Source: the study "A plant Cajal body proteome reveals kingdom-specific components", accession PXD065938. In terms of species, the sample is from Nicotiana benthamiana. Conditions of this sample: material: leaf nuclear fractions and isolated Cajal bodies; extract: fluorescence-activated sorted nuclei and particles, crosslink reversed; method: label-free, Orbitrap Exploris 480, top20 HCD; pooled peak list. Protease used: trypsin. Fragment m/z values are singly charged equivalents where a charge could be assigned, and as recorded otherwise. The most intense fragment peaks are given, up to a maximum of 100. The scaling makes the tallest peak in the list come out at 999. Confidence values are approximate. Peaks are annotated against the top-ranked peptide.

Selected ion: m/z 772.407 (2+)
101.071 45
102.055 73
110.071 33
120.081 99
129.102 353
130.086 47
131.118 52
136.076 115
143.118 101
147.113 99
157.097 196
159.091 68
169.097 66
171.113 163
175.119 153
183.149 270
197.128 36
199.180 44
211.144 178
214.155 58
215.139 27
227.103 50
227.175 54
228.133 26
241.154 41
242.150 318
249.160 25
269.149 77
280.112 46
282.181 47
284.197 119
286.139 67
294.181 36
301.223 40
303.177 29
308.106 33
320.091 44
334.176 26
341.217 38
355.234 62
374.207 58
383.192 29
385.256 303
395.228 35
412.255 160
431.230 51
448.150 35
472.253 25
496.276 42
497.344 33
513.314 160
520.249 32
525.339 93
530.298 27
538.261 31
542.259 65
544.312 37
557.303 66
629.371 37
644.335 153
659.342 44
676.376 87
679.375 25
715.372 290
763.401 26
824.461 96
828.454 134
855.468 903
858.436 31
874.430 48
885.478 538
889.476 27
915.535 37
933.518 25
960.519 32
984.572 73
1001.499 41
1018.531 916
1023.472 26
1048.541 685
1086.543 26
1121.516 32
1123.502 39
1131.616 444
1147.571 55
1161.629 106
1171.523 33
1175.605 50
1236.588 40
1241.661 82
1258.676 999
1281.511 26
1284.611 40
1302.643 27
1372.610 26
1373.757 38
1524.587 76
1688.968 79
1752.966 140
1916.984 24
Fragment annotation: y1 = 175.119, y3 = 385.256, y5 = 557.303, y6 = 644.335, y7 = 715.372, y8 = 828.454, y9 = 885.478, y10 = 1048.541, y11 = 1161.629, y12 = 1258.676, b2 = 157.097, b3 = 286.139, b4 = 383.192, b5 = 496.276, b6 = 659.342, y12-NH3 = 1241.661, a2 = 129.102, precursor-H2O++ = 763.401, int(GLA) = 242.150, int(IYG) = 334.176, int(PIY) = 374.207, int(PIYG) = 431.230, int(PIYGL) = 544.312, immonium E = 102.055, immonium Y = 136.076
Top candidate: GVEPIYGLASGDPLR
Reliability: 99%
Other candidates: none
Elemental formula: C69H110N18O22; Calculated mass: 1542.8042 Da; Share of listed intensity explained: 43%; Backbone bonds with an ion: 11 of 14; Measured neutral mass: 1542.799 Da